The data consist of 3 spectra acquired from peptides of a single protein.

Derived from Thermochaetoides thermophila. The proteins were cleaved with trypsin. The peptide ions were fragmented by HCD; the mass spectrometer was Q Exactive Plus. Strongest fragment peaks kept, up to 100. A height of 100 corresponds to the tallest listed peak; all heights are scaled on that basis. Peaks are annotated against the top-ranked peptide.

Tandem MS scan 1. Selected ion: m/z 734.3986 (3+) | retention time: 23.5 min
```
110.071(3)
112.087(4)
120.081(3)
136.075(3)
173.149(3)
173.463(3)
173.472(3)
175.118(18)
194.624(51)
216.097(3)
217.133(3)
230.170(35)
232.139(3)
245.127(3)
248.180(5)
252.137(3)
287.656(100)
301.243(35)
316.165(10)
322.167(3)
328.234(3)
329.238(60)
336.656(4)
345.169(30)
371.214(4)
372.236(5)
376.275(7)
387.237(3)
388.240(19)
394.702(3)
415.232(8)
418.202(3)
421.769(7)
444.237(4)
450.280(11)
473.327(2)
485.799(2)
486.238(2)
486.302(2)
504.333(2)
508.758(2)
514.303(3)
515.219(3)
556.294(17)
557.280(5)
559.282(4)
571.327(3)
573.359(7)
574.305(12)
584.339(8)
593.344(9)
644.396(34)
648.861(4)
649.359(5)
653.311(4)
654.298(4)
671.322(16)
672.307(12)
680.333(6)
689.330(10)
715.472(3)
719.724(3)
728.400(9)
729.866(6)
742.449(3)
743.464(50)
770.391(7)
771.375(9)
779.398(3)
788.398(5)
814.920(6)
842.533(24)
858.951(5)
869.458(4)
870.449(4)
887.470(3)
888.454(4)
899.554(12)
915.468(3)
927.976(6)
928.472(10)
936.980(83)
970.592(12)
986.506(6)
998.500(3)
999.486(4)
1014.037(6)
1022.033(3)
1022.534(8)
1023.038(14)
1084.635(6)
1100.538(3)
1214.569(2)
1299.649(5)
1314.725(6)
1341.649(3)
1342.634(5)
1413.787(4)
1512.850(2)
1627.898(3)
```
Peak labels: y1+ = 175.118, y3+ = 388.240, y3++ = 194.624, y4++ = 252.137, y5+ = 574.305, y5++ = 287.656, y6+ = 689.330, y6++ = 345.169, y7+ = 788.398, y7++ = 394.702, y8+ = 887.470, y8++ = 444.237, y9++ = 508.758, y10++ = 559.282, y13++ = 680.333, y14++ = 729.866, y15++ = 779.398, y16++ = 814.920, y17++ = 888.454, y18++ = 936.980, b1+ = 329.238, b3+ = 573.359, b4+ = 644.396, b5+ = 743.464, b6+ = 842.533, b7+ = 899.554, b8+ = 970.592, b9+ = 1084.635, b11+ = 1314.725, b12+ = 1413.787, b13+ = 1512.850, b14+ = 1627.898, b18++ = 1014.037, y3-NH3+ = 371.214, y4-NH3+ = 486.238, y5-H2O+ = 556.294, y5-NH3+ = 557.280, y6-H2O+ = 671.322, y6-NH3+ = 672.307, y6-NH3++ = 336.656, y7-H2O+ = 770.391, y7-NH3+ = 771.375, y8-H2O+ = 869.458, y8-NH3+ = 870.449, y9-H2O+ = 998.500, y9-NH3+ = 999.486, y10-NH3+ = 1100.538, y11-NH3+ = 1214.569, y13-H2O+ = 1341.649, y13-NH3+ = 1342.634, y18-H2O++ = 927.976, y18-NH3++ = 928.472, a1+ = 301.243, a5+ = 715.472, prec-H2O+++ = 728.400, int. NT = 216.097, int. PF-CO = 217.133, int. PF = 245.127, int. PFA = 316.165, int. PFAV = 415.232, int. PFAVV = 514.303, immonium R-NH3 = 112.087, immonium F = 120.081, whole tag = 230.170
Candidate: (tmt)-VPFAVVGANTEVVN(deam)ADGRR (99%)

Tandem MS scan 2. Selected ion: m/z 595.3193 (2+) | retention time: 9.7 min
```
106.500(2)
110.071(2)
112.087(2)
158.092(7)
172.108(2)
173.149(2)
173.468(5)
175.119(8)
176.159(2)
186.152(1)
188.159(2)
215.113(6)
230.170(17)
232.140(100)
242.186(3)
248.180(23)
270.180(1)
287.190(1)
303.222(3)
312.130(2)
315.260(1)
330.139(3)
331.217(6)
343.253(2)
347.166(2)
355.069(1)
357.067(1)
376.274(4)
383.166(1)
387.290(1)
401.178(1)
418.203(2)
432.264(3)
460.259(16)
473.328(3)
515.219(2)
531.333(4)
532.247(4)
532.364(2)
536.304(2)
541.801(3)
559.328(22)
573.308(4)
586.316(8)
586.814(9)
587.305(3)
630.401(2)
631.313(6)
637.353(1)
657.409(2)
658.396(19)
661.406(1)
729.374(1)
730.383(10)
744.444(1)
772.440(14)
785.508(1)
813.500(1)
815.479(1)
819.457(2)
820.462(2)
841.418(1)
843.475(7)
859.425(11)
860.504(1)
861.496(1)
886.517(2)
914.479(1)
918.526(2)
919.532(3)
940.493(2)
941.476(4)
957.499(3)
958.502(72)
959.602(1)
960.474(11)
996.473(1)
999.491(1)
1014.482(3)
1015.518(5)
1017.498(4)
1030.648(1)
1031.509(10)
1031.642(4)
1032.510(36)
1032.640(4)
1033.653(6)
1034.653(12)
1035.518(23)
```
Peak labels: y1+ = 175.119, y2+ = 232.140, y3+ = 347.166, y4+ = 418.203, y5+ = 532.247, y6+ = 631.313, y7+ = 730.383, y8+ = 859.425, b1+ = 331.217, b2+ = 460.259, b3+ = 559.328, b4+ = 658.396, b5+ = 772.440, b6+ = 843.475, b7+ = 958.502, b8+ = 1015.518, y1-NH3+ = 158.092, y2-NH3+ = 215.113, y3-NH3+ = 330.139, y4-NH3+ = 401.178, y5-NH3+ = 515.219, y8-H2O+ = 841.418, b7-H2O+ = 940.493, b7-NH3+ = 941.476, a1+ = 303.222, a2+ = 432.264, a3+ = 531.333, a4+ = 630.401, a5+ = 744.444, a6+ = 815.479, prec-H2O++ = 586.316, prec-NH3++ = 586.814, immonium R-NH3 = 112.087, whole tag = 230.170
Candidate: (tmt)-TEVVNADGR (99%)

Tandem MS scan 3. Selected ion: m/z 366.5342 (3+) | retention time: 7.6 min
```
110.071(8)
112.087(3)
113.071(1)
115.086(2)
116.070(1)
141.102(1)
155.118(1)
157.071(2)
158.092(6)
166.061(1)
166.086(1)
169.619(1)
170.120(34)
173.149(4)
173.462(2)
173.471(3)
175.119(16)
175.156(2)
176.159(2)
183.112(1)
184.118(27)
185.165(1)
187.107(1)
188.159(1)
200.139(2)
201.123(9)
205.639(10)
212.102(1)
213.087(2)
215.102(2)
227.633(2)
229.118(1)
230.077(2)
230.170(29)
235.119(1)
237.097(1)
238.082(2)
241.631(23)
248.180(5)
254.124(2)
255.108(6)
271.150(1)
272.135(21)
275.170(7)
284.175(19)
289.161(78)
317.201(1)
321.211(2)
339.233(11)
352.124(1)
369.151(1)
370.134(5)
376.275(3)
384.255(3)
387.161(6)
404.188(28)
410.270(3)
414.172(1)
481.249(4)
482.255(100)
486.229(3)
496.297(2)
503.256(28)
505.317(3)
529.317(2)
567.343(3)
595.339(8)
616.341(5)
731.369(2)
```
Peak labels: y1+ = 175.119, y2+ = 289.161, y3+ = 404.188, y4+ = 503.256, y5+ = 616.341, y6+ = 731.369, b1++ = 184.118, b2+ = 482.255, b2++ = 241.631, b3+ = 595.339, y1-NH3+ = 158.092, y2-H2O+ = 271.150, y2-NH3+ = 272.135, y3-NH3+ = 387.161, y4-NH3+ = 486.229, a1+ = 339.233, a3+ = 567.343, int. VD-CO = 187.107, int. N(deam)I-CO = 201.123, int. VD = 215.102, int. N(deam)I = 229.118, int. DN = 230.077, immonium H = 110.071, immonium R-NH3 = 112.087, whole tag = 230.170
Candidate: (tmt)-HN(deam)IVDNR (99%)

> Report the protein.
Septin-like protein (CTHT_0032480, G0S572, Chaetomium thermophilum).

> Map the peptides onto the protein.
HNIVDNR (310-316), VPFAVVGANTEVVNADGRR (405-423), TEVVNADGR (414-422).

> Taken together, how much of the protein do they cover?
The peptides include 26 of the 580 residues of the protein (4%).